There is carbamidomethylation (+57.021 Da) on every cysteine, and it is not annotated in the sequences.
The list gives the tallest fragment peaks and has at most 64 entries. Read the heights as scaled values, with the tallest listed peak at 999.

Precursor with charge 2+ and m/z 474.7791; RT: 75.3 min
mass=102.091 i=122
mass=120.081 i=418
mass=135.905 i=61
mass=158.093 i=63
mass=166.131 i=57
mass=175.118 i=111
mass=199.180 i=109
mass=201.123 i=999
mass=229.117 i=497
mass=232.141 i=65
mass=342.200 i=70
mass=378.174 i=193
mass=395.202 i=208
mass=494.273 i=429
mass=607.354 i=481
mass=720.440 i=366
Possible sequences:
1. DLLIVYGR - 0.99
Elemental formula: C44H73N11O12
Precursor error: -0.4 ppm
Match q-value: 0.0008
Precursor neutral mass: 947.544 Da
Order not fixed by the main ion series: D1-L2
Peaks accounted for: a2 201.123; b2 229.117; y5 607.354; y4 494.273; y6 720.440; y3 395.202; y3-17 378.174; y1 175.118; b3 342.200; y2 232.141; y1-17 158.093

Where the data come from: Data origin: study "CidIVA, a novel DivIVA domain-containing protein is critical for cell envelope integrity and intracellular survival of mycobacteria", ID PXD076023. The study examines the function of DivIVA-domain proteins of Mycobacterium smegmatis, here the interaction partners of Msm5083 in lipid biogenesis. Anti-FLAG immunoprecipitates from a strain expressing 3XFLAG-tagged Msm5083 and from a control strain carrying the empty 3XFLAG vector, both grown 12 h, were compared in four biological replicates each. Recorded for this sample: organism: Mycobacterium smegmatis; material: cell lysate immunoprecipitate; treatment: anti-FLAG pull-down; time: 12 h growth. Protease for the digest: trypsin. These are HCD spectra acquired on orbitrap.